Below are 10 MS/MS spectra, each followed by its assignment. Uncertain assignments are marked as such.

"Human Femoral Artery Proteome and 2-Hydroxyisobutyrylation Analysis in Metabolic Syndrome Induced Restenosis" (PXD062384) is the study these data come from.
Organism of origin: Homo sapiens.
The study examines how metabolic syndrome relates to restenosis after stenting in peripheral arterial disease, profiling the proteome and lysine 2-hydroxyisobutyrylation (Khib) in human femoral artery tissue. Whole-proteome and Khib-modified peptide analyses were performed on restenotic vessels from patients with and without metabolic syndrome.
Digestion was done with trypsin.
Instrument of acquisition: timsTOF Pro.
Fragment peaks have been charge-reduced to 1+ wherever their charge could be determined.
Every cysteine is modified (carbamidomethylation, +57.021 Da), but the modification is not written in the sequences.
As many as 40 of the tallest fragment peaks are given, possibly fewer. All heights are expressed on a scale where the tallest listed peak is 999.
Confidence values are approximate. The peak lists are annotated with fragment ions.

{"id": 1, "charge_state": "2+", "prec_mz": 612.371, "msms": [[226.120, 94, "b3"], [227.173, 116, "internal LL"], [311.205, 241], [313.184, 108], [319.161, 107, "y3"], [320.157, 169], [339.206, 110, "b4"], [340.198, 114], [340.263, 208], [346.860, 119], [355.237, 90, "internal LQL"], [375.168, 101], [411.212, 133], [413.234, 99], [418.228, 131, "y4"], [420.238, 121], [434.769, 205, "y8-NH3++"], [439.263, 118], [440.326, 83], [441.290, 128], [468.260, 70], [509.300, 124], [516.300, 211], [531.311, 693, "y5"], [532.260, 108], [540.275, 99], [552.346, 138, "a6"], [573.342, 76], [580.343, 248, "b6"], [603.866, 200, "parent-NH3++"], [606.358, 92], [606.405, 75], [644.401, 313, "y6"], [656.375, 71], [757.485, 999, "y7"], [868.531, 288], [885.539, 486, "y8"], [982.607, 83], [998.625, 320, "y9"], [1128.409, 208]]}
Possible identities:
* (+26.02)-AGALQLLLVGDK (favoured)

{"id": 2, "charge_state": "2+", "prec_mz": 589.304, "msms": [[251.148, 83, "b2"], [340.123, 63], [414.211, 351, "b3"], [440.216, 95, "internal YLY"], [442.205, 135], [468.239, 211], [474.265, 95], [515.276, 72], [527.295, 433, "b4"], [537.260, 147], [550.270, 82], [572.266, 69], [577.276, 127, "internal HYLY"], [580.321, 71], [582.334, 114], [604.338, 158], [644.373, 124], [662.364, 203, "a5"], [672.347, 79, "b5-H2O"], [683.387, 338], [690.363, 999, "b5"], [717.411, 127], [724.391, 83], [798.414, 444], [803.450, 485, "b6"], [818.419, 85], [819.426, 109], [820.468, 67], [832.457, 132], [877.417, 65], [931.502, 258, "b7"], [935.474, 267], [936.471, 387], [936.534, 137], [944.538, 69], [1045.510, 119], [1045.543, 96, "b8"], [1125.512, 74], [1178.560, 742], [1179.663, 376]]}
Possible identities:
* IHYLYLQNN (secure)
Elemental formula: C55H80N14O15 | Cleavage: one end was not made by the enzyme

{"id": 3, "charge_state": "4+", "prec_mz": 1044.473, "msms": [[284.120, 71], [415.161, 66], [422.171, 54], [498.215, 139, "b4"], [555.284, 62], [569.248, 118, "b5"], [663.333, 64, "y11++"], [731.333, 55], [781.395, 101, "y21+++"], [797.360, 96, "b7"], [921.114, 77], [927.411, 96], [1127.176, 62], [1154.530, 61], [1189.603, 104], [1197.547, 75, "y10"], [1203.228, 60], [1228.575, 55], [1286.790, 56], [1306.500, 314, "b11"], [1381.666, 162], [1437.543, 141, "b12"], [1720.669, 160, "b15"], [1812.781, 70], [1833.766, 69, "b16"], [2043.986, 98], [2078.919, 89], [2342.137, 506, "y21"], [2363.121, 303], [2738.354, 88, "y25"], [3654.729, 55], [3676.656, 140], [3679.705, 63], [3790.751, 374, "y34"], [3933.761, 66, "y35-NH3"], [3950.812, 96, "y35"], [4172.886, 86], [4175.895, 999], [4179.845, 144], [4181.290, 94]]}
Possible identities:
* SHCIAEVENDEMPADLPSLAADFVESKDVCKNYAEAK and a sodium ion in place of a proton (+21.982 Da), position not fixed by the fragments (uncertain)

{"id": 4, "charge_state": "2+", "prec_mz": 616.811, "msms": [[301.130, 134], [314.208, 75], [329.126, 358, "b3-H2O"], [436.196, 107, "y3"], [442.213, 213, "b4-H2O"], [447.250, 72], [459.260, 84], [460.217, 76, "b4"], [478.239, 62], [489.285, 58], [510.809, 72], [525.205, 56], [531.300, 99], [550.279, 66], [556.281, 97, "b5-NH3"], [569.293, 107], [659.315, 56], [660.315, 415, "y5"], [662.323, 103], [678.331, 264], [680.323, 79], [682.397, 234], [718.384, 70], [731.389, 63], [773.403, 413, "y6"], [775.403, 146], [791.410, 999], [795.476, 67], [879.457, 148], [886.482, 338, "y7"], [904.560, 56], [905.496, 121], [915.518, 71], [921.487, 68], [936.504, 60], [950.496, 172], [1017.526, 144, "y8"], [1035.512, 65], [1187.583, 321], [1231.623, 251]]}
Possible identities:
* NTMILE(-18.01)ICTR (favoured)
* NTMILEICT(-18.01)R (outside chance)
These differ only in where the modification sits.

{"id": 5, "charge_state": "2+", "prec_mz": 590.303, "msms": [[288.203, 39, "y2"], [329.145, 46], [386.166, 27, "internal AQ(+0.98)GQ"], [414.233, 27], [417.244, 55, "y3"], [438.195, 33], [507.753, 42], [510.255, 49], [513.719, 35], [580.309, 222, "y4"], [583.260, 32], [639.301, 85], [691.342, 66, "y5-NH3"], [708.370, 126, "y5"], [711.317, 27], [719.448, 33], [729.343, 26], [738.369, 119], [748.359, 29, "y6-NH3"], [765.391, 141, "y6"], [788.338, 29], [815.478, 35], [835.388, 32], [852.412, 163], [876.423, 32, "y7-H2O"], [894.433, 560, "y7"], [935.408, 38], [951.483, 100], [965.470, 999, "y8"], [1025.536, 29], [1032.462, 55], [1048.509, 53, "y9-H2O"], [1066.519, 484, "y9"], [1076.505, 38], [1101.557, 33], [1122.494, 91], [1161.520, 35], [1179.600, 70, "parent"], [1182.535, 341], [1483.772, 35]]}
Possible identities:
* ITAQ(+0.98)GQYELR (secure)
Elemental formula: C51H82N14O18

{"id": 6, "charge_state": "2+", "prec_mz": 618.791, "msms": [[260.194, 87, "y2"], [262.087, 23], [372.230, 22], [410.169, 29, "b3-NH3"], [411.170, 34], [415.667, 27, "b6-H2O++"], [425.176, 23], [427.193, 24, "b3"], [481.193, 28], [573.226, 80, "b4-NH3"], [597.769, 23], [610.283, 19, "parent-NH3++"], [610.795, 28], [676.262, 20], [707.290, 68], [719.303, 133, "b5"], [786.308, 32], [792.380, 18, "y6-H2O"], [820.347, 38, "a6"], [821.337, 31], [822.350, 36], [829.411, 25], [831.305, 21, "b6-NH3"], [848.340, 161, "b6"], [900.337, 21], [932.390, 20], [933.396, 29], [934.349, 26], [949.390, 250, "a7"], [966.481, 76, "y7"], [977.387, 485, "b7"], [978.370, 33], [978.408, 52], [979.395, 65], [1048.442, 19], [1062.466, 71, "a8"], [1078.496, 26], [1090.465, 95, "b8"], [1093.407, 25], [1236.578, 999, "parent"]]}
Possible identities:
* (+26.02)-EDRYEEEIK (probable)

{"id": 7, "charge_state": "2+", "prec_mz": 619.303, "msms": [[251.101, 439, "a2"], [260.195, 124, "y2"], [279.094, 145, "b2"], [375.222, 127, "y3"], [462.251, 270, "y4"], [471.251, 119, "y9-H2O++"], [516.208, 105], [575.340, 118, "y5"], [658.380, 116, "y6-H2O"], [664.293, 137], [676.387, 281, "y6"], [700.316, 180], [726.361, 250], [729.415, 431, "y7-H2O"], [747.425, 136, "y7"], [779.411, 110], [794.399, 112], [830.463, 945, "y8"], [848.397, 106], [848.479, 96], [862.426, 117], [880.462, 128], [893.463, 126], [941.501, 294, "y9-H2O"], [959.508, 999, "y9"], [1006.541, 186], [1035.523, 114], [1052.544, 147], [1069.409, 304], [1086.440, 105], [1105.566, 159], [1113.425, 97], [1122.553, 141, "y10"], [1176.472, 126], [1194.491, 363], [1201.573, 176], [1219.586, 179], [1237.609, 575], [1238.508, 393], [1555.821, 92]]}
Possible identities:
* DYET(-18.01)ATLSDIK (favoured)
* DYETAT(-18.01)LSDIK (outside chance)
These differ only in where the modification sits.

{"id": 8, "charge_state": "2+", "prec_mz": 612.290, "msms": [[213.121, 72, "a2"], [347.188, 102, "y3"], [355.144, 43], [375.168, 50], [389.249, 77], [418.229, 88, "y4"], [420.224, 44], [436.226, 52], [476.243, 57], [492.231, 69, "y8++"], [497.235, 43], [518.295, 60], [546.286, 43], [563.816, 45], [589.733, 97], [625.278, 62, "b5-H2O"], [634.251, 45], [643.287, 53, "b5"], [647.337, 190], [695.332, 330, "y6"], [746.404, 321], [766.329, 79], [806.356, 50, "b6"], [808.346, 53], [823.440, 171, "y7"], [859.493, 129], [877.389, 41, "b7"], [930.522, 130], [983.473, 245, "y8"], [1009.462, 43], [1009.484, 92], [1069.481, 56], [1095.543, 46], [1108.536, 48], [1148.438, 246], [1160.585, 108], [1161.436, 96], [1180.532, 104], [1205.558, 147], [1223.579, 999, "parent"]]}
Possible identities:
* (+26.02)-DVCKNYAEAK (favoured)

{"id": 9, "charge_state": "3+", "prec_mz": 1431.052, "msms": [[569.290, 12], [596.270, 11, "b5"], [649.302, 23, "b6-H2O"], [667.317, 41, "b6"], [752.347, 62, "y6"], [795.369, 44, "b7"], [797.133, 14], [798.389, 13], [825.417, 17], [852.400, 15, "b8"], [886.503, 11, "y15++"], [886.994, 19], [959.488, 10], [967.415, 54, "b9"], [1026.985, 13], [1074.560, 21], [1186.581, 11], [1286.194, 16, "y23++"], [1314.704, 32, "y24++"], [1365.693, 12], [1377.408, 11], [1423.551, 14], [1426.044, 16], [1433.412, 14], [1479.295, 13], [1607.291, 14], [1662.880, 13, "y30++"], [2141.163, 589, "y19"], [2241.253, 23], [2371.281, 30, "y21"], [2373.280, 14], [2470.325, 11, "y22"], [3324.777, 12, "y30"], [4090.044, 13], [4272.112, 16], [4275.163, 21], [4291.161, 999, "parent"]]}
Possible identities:
* VTYMTAQGDPEEEVIGTVMVPGSQN(+0.98)NLLLKPLLPDTEYK (uncertain)
* VTYMTAQGDPEEEVIGTVMVPGSQNN(+0.98)LLLKPLLPDTEYK (uncertain)
These differ only in where the modification sits.

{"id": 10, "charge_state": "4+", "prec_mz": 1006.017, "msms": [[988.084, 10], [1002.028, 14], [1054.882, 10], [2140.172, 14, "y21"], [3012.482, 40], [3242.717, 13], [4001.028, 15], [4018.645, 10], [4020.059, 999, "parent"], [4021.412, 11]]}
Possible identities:
* YEFHSLNIHSCELLHSALRPVPGQGLSLSISDSSIR with an M+1 precursor (uncertain)
* ALSLSQASHAVAALPSGDRVAVSVAGHVEVYNMEGSLATR (outside chance)
Another sequence also explains some of the peaks.